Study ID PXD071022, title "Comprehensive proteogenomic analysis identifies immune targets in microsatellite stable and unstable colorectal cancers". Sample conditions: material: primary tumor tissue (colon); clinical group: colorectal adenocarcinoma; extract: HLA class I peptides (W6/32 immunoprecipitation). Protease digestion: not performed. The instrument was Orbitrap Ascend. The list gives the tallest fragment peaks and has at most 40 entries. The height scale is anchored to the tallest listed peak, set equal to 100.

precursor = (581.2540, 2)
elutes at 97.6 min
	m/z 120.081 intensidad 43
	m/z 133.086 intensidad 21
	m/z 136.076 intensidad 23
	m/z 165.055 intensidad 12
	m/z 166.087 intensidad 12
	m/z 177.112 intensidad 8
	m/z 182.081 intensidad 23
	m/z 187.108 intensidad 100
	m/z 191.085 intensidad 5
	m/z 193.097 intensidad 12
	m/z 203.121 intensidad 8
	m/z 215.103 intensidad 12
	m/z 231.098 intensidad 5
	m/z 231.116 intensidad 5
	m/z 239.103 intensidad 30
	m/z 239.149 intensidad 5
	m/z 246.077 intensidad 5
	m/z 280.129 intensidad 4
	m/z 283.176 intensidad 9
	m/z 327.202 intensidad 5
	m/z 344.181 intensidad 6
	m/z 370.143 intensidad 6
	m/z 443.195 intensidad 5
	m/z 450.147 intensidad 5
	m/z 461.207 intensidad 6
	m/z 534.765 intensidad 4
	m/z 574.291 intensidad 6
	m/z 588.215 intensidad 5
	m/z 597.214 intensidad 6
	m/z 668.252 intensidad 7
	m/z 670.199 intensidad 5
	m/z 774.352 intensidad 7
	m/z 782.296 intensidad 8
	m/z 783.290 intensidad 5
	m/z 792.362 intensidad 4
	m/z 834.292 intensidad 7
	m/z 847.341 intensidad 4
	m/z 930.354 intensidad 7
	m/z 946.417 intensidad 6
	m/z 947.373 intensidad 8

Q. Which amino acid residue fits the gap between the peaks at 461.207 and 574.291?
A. With a residue mass of 113.084, leucine or isoleucine (L/I) matches the gap of 113.084.

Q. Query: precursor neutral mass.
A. Result 1160.493 Da; calc: (m/z − 1.00728) × 2.

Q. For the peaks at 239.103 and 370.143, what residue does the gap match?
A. gap=131.040; residue=methionine (M); residue mass=131.040

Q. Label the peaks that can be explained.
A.
y1 +Y 182.081
y2 +G 239.103
y3 +M 370.143
y5 +MS 588.215
b2 +MV 231.116
b4 +TE 461.207
b5 +I 574.291
b7 +MS 792.362
b4-H2O 443.195
b7-H2O 774.352
a2 203.121
internal TEI 344.181
Imm-Y 136.076

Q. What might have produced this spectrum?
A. MVTEIMSMGY (confidence 0.99)

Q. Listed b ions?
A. b2, b4, b5 and b7.

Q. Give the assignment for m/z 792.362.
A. That's b7 at m/z 792.362, in other words the first 7 residues (MVTEIMS), charge 1+.

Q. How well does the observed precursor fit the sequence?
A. The deviation from the calculated m/z of 581.2531 is +1.6 ppm.